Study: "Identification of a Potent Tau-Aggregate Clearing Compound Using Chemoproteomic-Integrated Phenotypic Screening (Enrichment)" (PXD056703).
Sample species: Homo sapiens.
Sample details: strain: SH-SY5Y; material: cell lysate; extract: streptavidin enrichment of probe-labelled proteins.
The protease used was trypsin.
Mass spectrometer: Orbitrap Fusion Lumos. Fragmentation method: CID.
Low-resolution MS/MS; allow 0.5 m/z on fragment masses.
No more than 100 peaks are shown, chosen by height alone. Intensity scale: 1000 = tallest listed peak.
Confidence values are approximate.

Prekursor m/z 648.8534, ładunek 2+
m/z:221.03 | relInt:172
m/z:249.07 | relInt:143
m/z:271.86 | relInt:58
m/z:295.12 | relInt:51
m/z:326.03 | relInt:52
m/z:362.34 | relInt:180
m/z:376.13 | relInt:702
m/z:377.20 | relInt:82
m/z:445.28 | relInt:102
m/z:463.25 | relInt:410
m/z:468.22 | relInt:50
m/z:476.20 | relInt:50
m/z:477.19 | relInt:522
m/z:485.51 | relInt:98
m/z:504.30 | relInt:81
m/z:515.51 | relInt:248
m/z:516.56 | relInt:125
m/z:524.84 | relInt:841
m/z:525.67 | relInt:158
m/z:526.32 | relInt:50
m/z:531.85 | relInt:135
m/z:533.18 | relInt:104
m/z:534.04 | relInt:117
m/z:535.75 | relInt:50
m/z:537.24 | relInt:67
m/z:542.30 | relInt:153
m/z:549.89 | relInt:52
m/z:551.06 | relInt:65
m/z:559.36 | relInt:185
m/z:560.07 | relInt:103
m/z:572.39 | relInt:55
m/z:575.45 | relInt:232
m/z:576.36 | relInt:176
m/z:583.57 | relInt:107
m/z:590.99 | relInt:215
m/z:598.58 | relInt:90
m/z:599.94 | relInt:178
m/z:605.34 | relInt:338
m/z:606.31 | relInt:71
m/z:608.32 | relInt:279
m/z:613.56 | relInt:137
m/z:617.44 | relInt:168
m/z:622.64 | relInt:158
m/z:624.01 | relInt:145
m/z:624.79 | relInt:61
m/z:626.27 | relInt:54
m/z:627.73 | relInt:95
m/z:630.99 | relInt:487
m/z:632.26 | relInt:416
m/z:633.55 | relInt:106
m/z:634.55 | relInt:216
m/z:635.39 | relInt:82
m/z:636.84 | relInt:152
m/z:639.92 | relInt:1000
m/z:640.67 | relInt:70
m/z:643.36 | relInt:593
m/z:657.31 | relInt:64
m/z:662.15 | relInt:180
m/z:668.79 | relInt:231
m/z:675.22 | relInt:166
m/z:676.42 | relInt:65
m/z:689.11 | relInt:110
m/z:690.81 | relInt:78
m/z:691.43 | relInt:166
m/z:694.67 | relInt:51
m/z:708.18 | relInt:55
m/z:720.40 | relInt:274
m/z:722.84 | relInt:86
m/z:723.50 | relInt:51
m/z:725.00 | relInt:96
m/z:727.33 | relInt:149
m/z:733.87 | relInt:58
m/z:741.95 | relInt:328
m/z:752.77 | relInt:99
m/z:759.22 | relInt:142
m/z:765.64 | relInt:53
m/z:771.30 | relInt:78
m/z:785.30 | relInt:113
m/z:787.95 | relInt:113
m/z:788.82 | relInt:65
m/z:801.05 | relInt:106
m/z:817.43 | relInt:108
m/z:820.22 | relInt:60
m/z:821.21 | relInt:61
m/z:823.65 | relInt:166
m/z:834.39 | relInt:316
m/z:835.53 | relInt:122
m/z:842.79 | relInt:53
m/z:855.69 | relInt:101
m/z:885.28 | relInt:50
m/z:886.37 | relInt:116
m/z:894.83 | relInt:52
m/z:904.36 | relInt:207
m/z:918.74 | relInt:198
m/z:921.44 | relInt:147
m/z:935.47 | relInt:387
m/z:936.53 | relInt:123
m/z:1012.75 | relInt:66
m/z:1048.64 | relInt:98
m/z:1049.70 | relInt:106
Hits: {"TFLTNDQTK[+229.1629]": "very high"}
Formula: C54[13C]4H94N13[15N]O19 | Error: -0.1 ppm | Explained intensity: 40% | Bonds covered: 7 of 8 | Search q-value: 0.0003 | Measured neutral mass: 1295.692 Da | Order not shown by the fragments: T1-F2
Annotation: 376.13 = y1; 477.19 = y2; 605.34 = y3; 720.40 = y4; 834.39 = y5; 935.47 = y6; 468.22 = y6²⁺; 1048.64 = y7; 524.84 = y7²⁺; 249.07 = b2; 463.25 = b4; 820.22 = b7; 921.44 = b8; 817.43 = y5-NH3; 445.28 = b4-H2O; 675.22 = b6-NH3; 904.36 = b8-NH3; 221.03 = a2; 639.92 = parent-H2O²⁺; 377.20 = y1 iso1; 606.31 = y3 iso1; 676.42 = b6-NH3 iso1; 835.53 = y5 iso1; 936.53 = y6 iso1